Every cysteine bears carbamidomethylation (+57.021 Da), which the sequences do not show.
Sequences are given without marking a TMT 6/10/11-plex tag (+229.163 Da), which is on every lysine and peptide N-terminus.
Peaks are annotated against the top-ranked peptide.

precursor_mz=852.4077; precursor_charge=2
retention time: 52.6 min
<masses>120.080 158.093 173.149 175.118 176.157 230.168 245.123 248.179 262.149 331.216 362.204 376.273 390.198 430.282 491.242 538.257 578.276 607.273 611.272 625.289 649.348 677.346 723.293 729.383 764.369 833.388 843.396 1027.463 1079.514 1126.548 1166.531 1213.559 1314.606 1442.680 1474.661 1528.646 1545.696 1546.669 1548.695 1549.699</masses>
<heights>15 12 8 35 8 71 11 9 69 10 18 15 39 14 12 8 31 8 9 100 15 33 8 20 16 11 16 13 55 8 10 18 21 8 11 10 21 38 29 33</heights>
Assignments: 625.289 y5, 230.168 cleaved tag, 262.149 y2, 1079.514 b8, 390.198 b1, 175.118 y1, 677.346 b4, 578.276 b3, 1314.606 y12, 1213.559 y11, 362.204 a1, 843.396 p-H2O^2+, 764.369 b5, 120.080 immonium F, 649.348 a4, 1027.463 y9, 158.093 y1-NH3, 491.242 b2, 833.388 b6-H2O, 245.123 y2-NH3, 723.293 y6-NH3, 538.257 y4, 607.273 y5-H2O
Proposed sequence: CTSVSSLDSFESR
Certainty: high, 99%
Competing matches: none
Chemical formula: C67[13C]4H115N18[15N]O27S
Explained intensity: 71%
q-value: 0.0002
Observed mass: 1702.801 Da
Residues whose order the peaks leave open: S6-D8, F10-E11

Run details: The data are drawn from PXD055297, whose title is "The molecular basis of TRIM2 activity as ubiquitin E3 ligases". Species in the dataset: Homo sapiens and Mus musculus. Conditions of this sample: method: TMT isobaric labelling, high pH reversed-phase fractionation, nanoLC-MS/MS DDA; fraction: fraction 7. The protease used was trypsin. Fragmentation by HCD.